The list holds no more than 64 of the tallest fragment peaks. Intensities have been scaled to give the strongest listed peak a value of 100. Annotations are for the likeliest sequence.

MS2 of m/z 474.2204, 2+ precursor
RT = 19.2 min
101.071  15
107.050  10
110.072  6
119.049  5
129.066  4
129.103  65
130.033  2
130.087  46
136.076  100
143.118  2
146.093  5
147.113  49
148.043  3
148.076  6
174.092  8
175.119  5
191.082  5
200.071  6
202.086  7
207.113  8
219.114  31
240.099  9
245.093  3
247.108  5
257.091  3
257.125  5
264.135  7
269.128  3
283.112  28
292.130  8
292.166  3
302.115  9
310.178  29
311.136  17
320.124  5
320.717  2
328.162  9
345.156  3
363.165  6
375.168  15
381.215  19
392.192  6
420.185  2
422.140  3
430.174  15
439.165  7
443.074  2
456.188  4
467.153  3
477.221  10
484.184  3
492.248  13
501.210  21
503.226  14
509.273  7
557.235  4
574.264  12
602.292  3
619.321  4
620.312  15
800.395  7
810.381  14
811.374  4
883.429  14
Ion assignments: [(136.076, "Y immonium"), (129.103, "y(1)-H2O+"), (147.113, "y(1)+"), (130.087, "y(1)-NH3+"), (310.178, "y(2)+"), (283.112, "a(2)+"), (381.215, "y(3)+"), (620.312, "y(5)-NH3+"), (101.071, "Q immonium"), (375.168, "b(3)-CH4SO+"), (503.226, "b(4)-CH4SO+"), (492.248, "y(4)-NH3+"), (574.264, "b(5)-CH4SO+"), (328.162, "int(QQA)"), (292.130, "int(YQ)"), (439.165, "b(3)+"), (264.135, "int(YQ-CO)"), (509.273, "y(4)+"), (800.395, "y(6)+"), (363.165, "int(QAY)"), (392.192, "y(6)-NH3++"), (247.108, "b(2)-CH4SO+"), (257.125, "int(QQ)"), (292.166, "y(2)-H2O+"), (422.140, "b(3)-NH3+")]
Peptide candidates:
1. M[+15.9949]YQQAYK | confident
Intensity explained: 65%; Backbone bonds with an ion: 5 of 6; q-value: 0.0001; Source protein: Uridylate kinase (HMPREF9195_01489, A0AA87NPX6); Measured neutral mass: 946.426 Da; Order not fixed by the main ion series: Y2-Q3

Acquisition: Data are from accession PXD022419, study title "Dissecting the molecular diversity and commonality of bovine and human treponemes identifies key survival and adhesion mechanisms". Sample conditions: organism: Treponema sp. T19; material: cell pellet. Proteolytic enzyme: trypsin. MS used: Q Exactive.